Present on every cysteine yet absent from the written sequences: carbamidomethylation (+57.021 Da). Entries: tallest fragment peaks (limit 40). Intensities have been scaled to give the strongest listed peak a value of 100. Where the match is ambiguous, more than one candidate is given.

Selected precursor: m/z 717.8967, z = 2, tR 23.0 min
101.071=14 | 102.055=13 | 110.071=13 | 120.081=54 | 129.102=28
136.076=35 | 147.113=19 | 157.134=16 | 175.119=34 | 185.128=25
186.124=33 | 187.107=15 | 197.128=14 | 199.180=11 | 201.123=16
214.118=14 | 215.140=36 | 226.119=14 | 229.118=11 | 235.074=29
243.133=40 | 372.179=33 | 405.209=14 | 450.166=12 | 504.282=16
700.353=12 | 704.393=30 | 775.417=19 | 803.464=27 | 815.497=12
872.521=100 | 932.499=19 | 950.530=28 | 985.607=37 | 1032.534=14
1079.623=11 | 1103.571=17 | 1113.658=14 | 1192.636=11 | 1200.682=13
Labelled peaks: y1 +K = 147.113, y4 +NSG = 405.209, y5 +V = 504.282, y7 +SI = 704.393, y8 +V = 803.464, y9 +F = 950.530, b2 +LE = 243.133, b3 +E = 372.179, y1-H2O = 129.102, y2-H2O = 186.124, y2-NH3 = 187.107, a2 = 215.140, Imm-E = 102.055, Imm-F = 120.081
Putative peptide: LEELFVSIVNSGK - 99%
Modifications: none | Precursor mass error: +1.6 ppm | Explained intensity: 42% | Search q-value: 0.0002 | Observed mass: 1433.779 Da | Order taken from the database: L1-E2, S7-I8, N10-G12

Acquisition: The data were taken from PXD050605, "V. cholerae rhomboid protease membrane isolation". The material is from Vibrio cholerae O1 biovar El Tor str. N16961. Sample conditions: strain: N16961; material: membrane fraction; fraction: gel band 10. The proteins had been digested by trypsin. Measured on Orbitrap Fusion Lumos.